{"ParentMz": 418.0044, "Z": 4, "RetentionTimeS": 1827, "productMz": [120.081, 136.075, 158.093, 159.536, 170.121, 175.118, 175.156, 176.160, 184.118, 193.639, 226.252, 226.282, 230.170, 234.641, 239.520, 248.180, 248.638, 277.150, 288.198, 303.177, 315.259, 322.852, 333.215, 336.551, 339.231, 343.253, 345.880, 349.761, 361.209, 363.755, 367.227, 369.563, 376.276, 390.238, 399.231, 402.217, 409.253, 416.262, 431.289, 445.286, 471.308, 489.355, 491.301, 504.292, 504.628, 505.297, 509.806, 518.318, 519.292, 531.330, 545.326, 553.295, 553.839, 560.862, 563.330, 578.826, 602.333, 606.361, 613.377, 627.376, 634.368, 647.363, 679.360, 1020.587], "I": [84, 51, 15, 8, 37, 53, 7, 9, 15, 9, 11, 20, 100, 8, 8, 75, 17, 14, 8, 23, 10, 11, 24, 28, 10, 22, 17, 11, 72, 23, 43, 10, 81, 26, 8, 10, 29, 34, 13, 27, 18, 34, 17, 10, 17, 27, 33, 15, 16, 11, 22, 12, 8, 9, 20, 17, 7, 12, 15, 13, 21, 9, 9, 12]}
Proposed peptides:
#1 [TMT6plex]-RK[TMT6plex]YEAFLQR (98%)
Modifications: a TMT 6/10/11-plex tag on the N-terminus and a TMT 6/10/11-plex tag on K2
Mass error: +0.5 ppm
Backbone bonds with an ion: 6 of 8
Protein match: Unconventional myosin-Ic (MYO1C, O00159)
Protein's organism: Homo sapiens
Observed mass: 1667.988 Da
Order not fixed by the main ion series: K2-E4
Peaks accounted for:
120.08 → F immonium
136.08 → Y immonium
158.09 → y1-NH3
175.12 → y1
193.64 → b1²⁺
230.17 → intact tag
303.18 → y2
345.88 → b4³⁺
363.76 → b2-NH3²⁺
369.56 → b5³⁺
399.23 → y3-NH3
416.26 → y3
445.29 → b3-NH3²⁺
509.81 → b4-NH3²⁺
518.32 → b4²⁺
545.33 → b5-NH3²⁺
553.84 → b5²⁺
563.33 → y4
627.38 → b6²⁺
634.37 → y5

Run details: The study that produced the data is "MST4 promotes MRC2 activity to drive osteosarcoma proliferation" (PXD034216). The origin of the sample is Homo sapiens. Recorded for this sample: strain: SaOS-2; material: osteosarcoma cells; tmt mix: MST4 overexpression and empty vector control, three replicates each. Protein digestion was performed with trypsin. Instrument: Orbitrap Fusion, HCD.